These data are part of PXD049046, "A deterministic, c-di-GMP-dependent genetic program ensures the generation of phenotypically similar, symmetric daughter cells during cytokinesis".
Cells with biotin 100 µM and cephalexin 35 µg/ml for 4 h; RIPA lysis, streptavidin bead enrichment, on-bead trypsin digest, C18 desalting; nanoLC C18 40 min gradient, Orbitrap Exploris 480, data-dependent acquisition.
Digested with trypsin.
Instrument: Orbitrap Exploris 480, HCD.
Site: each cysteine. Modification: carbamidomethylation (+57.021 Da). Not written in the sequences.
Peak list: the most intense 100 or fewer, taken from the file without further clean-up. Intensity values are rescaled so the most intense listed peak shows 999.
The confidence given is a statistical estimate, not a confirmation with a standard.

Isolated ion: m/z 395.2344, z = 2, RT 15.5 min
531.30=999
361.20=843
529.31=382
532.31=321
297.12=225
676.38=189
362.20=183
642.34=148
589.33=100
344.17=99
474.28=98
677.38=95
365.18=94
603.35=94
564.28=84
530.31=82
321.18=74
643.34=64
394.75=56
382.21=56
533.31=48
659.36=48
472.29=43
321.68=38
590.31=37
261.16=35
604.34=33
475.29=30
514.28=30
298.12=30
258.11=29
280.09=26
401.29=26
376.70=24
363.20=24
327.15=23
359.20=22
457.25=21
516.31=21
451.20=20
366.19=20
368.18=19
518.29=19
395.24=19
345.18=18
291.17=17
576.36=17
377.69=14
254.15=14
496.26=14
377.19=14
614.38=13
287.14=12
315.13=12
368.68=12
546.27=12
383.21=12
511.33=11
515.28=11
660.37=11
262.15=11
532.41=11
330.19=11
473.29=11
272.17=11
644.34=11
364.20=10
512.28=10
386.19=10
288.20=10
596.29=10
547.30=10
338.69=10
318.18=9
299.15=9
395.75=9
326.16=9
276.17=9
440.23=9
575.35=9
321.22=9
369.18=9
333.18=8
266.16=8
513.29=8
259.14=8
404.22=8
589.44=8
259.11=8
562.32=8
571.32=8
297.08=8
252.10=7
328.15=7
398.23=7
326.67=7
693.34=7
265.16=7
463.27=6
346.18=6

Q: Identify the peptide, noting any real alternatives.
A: LFGISPR, very high

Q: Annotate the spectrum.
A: 272.17 [y2], 359.20 [y3], 472.29 [y4], 529.31 [y5], 265.16 [y5(2+)], 676.38 [y6], 338.69 [y6(2+)], 261.16 [b2], 318.18 [b3], 518.29 [b5], 512.28 [y5-17], 659.36 [y6-17], 330.19 [y6-17(2+)], 395.24 [precursor(2+)], 473.29 [y4 13C], 530.31 [y5 13C], 660.37 [y6-17 13C], 677.38 [y6 13C]

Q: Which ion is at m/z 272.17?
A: m/z 272.17 is due to y2, that is, the last 2 residues (PR), charge 1+.